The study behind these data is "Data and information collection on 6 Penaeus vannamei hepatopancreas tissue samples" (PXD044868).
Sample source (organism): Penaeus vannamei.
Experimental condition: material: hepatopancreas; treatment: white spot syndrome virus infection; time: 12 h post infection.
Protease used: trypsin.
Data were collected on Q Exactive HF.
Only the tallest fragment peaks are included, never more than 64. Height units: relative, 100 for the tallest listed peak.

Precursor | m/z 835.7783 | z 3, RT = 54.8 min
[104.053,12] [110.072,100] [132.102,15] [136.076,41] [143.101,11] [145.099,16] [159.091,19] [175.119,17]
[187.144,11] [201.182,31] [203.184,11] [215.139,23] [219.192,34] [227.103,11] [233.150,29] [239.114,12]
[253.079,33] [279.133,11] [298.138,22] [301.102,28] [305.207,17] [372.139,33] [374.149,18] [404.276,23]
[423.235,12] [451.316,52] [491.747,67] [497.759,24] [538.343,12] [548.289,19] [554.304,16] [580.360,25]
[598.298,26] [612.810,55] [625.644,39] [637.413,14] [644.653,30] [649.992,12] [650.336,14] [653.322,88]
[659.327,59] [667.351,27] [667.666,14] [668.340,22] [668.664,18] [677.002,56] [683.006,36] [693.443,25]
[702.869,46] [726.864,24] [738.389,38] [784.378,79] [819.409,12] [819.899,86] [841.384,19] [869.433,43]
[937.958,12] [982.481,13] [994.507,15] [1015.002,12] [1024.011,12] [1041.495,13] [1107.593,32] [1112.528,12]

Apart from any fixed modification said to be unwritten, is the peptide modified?
Yes, it bears an iTRAQ 8-plex tag on the N-terminus.

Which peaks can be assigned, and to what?
immonium H at 110.072, b11(2+) at 819.899, b10(2+) at 784.378, b5(2+) at 491.747, b7(2+) at 612.810, b12(2+) at 869.433, immonium Y at 136.076, y2 at 233.150, b9(2+) at 726.864, y2-H2O at 215.139, b6(2+) at 548.289, y1 at 132.102, b5 at 982.481, b13(2+) at 937.958, internal HTAI at 423.235, b15-H2O(2+) at 1015.002, b15(2+) at 1024.011

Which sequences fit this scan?
(itraq8)-RYNEDLELDDAVHTAILTL - 0.99